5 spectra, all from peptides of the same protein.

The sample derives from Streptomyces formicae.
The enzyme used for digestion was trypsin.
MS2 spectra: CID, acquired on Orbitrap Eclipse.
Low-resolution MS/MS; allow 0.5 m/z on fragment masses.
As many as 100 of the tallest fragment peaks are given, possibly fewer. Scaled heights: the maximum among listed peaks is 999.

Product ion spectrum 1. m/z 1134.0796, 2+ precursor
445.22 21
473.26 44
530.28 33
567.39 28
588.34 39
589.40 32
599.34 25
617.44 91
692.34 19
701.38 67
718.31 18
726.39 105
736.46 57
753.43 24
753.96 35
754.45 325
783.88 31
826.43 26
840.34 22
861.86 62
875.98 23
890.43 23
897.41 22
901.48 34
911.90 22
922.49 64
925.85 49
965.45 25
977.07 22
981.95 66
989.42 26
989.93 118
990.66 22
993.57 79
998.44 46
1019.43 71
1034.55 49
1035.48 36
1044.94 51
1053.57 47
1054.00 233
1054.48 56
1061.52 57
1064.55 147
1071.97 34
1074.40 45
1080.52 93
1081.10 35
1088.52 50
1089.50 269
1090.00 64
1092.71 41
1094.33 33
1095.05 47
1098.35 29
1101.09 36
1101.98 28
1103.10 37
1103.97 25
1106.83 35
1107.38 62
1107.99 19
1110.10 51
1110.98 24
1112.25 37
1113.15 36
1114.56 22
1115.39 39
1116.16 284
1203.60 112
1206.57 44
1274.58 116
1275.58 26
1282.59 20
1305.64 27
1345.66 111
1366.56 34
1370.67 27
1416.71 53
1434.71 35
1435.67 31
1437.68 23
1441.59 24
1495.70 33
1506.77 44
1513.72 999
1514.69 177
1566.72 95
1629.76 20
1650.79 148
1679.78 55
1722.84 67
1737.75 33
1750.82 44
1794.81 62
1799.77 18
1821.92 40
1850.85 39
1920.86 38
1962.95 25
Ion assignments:
- a2, 445.22
- b2, 473.26
- b3, 530.28
- y6, 588.34
- b4-H2O, 599.34
- b4, 617.44
- y7, 701.38
- a5, 726.39
- b5-H2O, 736.46
- b5, 754.45
- y9, 901.48
- b7, 922.49
- a8, 965.45
- b8, 993.57
- y10, 1061.52
- b9, 1064.55
- y11-H2O, 1114.56
- y12, 1203.60
- b11, 1206.57
- y13, 1274.58
- y13 isotope, 1275.58
- y14, 1345.66
- y15, 1416.71
- b13, 1437.68
- y16-H2O, 1495.70
- y16, 1513.72
- y16 isotope, 1514.69
- b14, 1566.72
- y17, 1650.79
- b15, 1679.78
- a16, 1722.84
- y18, 1737.75
- b16, 1750.82
- y19, 1794.81
- b17, 1821.92
ID: [TMTpro]-PAGSHPAAAAAC[Carbamidomethyl]AELAAVDGR, firm

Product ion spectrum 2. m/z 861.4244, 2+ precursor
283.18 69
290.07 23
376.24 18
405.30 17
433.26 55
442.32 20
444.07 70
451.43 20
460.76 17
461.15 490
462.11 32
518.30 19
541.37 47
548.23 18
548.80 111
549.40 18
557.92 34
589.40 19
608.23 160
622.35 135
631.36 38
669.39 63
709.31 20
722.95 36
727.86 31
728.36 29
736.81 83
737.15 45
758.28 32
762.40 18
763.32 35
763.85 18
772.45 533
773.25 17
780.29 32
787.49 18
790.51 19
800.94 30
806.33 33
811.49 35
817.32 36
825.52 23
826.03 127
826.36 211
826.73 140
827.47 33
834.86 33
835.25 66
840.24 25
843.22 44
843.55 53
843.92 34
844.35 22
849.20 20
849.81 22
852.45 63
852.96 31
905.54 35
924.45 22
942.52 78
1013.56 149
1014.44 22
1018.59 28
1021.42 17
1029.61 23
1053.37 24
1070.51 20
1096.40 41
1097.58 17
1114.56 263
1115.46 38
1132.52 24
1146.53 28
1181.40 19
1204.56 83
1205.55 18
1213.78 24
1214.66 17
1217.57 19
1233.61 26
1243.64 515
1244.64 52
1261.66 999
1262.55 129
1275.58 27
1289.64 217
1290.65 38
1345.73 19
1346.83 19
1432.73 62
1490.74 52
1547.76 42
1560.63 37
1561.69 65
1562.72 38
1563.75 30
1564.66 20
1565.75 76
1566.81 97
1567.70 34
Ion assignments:
- y4-NH3, 444.07
- y4, 461.15
- y4 isotope, 462.11
- b2, 541.37
- b7-H2O^2, 548.80
- y5, 608.23
- b8-H2O^2, 622.35
- b3, 669.39
- y6, 709.31
- b10^2, 736.81
- y7-NH3, 763.32
- b11^2, 772.45
- y7, 780.29
- precursor-H2O^2, 852.45
- b5-H2O, 924.45
- b5, 942.52
- b6, 1013.56
- b6 isotope, 1014.44
- y9, 1053.37
- b7, 1114.56
- b7 isotope, 1115.46
- b8-H2O, 1243.64
- b8, 1261.66
ID: [TMTpro]-HVQWSATFPNAC[Carbamidomethyl], firm

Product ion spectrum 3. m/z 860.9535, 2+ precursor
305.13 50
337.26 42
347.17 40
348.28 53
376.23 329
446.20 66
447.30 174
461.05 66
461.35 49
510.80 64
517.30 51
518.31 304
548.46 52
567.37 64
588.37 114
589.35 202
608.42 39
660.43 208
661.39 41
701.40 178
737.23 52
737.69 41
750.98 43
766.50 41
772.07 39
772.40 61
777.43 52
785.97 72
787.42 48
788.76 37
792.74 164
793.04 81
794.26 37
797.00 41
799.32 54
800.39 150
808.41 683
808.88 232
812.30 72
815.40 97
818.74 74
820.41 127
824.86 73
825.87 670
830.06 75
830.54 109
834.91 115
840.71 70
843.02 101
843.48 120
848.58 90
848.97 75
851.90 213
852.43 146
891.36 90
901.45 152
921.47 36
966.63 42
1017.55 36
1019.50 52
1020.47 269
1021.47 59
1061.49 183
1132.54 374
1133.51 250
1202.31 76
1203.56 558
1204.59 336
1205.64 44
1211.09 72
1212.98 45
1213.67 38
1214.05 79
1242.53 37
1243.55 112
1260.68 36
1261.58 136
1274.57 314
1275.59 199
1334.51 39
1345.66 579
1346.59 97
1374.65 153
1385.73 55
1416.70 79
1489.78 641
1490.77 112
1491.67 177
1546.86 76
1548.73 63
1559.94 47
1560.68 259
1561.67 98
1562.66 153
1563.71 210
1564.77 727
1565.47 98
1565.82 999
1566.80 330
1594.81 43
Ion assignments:
- y3, 347.17
- a1, 348.28
- b1, 376.23
- y4, 446.20
- b2, 447.30
- y5, 517.30
- b3, 518.31
- y6, 588.37
- b4, 589.35
- b5, 660.43
- b5 isotope, 661.39
- y7, 701.40
- b6, 820.41
- y8, 830.54
- precursor-H2O^2, 851.90
- b7, 891.36
- y9, 901.45
- b8, 1020.47
- b8 isotope, 1021.47
- y10, 1061.49
- y11, 1132.54
- y12, 1203.56
- y13, 1274.57
- y14, 1345.66
- y14 isotope, 1346.59
- b12, 1374.65
- b13, 1489.78
- b13 isotope, 1490.77
- b14, 1546.86
ID: [TMTpro]-AAAAAC[Carbamidomethyl]AELAAVDGR, firm

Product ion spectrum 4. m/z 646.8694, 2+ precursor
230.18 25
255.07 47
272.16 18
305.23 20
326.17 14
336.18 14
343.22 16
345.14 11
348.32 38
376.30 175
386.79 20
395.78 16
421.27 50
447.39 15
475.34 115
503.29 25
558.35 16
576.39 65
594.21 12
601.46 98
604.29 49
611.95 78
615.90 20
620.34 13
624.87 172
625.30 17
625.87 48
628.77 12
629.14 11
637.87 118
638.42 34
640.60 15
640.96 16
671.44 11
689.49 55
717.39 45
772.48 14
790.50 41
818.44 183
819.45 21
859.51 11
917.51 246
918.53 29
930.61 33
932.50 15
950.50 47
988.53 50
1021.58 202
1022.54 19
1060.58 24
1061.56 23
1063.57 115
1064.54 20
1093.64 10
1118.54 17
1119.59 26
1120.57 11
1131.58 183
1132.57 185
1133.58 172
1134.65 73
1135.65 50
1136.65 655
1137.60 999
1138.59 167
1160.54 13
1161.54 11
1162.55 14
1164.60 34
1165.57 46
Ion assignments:
- y2-NH3, 255.07
- y2, 272.16
- y3, 343.22
- a1, 348.32
- b1, 376.30
- b2, 475.34
- y4, 503.29
- b3, 576.39
- y5, 604.29
- precursor-H2O^2, 637.87
- b4, 689.49
- y6, 717.39
- b5, 790.50
- y7, 818.44
- y7 isotope, 819.45
- y8, 917.51
- y8 isotope, 918.53
- b6, 950.50
- b7, 1021.58
- b7 isotope, 1022.54
ID: [TMTpro]-AVTLTC[Carbamidomethyl]APR, firm

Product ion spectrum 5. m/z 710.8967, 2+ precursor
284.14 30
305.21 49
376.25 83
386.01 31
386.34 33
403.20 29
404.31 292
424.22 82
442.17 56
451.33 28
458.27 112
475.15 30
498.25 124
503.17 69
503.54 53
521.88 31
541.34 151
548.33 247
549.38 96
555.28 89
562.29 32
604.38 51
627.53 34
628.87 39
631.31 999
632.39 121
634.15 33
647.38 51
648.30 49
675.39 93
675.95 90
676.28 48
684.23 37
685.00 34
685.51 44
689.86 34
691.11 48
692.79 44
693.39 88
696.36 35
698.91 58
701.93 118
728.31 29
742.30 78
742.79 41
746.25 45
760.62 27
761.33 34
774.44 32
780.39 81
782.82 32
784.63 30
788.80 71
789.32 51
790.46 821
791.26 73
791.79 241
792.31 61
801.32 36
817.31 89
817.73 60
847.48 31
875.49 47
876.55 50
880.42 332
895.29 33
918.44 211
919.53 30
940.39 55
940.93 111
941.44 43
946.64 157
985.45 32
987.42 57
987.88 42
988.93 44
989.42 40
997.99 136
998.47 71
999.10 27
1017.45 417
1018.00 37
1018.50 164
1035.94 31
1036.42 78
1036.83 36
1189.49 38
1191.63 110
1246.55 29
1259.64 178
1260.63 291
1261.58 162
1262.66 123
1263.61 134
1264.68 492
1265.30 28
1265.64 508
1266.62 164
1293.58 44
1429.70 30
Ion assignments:
- a1, 376.25
- b1, 404.31
- y4-NH3, 458.27
- y4, 475.15
- b3, 604.38
- y6, 631.31
- y6 isotope, 632.39
- a4, 647.38
- b4, 675.39
- precursor-H2O^2, 701.93
- y7-H2O, 728.31
- b5, 790.46
- y8, 817.31
- b6, 847.48
- y9, 918.44
- y9 isotope, 919.53
- b7, 946.64
- y10, 1017.45
ID: [TMTpro]-VVTADGVWGGR, firm

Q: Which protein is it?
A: Probable subtilase-type protease inhibitor (sti, A0A291Q0S2).

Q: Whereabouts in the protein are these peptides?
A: AVTLTCAPR (60-68), PAGSHPAAAAACAELAAVDGR (69-89), AAAAACAELAAVDGR (75-89), VVTADGVWGGR (110-120), HVQWSATFPNAC (121-132).

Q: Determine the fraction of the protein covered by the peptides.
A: 36% of the sequence (53 out of 146 residues).